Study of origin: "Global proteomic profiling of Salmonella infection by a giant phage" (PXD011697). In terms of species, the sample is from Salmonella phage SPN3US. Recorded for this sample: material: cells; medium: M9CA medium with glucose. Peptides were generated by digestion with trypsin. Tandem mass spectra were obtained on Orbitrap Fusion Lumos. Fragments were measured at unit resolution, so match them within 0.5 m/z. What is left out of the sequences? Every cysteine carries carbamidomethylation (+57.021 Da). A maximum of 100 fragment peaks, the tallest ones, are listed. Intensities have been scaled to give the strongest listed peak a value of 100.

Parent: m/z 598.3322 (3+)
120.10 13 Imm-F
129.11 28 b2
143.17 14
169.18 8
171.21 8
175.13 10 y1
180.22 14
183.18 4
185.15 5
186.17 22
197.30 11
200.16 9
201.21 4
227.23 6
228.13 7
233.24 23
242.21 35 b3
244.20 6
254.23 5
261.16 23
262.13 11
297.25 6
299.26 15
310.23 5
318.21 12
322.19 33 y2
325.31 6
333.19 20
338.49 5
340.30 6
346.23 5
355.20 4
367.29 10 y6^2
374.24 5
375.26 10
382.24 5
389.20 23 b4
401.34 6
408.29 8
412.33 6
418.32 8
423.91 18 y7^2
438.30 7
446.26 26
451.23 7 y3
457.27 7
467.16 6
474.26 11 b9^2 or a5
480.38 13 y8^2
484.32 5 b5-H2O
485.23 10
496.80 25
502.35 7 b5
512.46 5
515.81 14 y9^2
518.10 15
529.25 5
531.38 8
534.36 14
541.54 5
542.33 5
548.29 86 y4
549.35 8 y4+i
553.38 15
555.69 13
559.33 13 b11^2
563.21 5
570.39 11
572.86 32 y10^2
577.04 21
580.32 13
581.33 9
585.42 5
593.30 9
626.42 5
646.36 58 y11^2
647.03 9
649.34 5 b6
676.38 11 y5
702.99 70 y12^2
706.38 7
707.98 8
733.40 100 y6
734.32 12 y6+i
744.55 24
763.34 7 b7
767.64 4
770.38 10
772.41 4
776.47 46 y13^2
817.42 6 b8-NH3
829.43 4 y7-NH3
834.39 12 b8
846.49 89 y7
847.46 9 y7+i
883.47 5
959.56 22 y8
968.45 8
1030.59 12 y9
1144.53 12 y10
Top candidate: AGLM[+15.9949]LFNAIIGKPEFR
Confidence in the match: 99%
Chemical formula: C83H133N21O21S | Calculated monoisotopic mass: 1791.9706 Da | Precursor mass error: +2.3 ppm | Bonds covered: 14 of 15 | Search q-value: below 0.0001 | Precursor neutral mass: 1791.975 Da